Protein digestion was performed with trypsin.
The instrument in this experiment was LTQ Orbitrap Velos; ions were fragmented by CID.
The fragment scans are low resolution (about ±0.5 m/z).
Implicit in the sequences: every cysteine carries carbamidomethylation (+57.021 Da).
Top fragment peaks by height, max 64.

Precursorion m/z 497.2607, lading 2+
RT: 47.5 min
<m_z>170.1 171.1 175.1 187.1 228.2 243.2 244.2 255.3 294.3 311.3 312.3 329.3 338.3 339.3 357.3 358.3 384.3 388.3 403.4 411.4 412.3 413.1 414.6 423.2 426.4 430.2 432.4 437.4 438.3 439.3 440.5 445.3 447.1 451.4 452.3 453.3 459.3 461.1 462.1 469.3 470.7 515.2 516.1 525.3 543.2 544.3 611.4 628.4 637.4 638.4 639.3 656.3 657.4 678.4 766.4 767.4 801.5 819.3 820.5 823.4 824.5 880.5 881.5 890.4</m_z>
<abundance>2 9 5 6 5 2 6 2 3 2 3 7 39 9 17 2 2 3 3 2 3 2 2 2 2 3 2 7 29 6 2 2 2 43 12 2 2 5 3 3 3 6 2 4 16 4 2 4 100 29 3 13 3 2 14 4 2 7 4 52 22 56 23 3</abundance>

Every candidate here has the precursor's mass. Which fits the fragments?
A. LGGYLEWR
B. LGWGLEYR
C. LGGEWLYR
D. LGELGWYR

Best fit: C
Ion types: b and y; matched: 9 for A, 12 for B, 15 for C and 11 for D.

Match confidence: high, 99%
Fragment assignments: 175.1 = y1; 338.3 = y2; 451.4 = y3; 637.4 = y4; 766.4 = y5; 823.4 = y6; 412.3 = y6(2+); 880.5 = y7; 171.1 = b2; 228.2 = b3; 357.3 = b4; 543.2 = b5; 656.3 = b6; 819.3 = b7; 525.3 = b5-H2O; 801.5 = b7-H2O; 628.4 = a6; 358.3 = b4+i; 452.3 = y3+i; 544.3 = b5+i; 657.4 = b6+i; 767.4 = y5+i; 820.5 = b7+i; 824.5 = y6+i; 881.5 = y7+i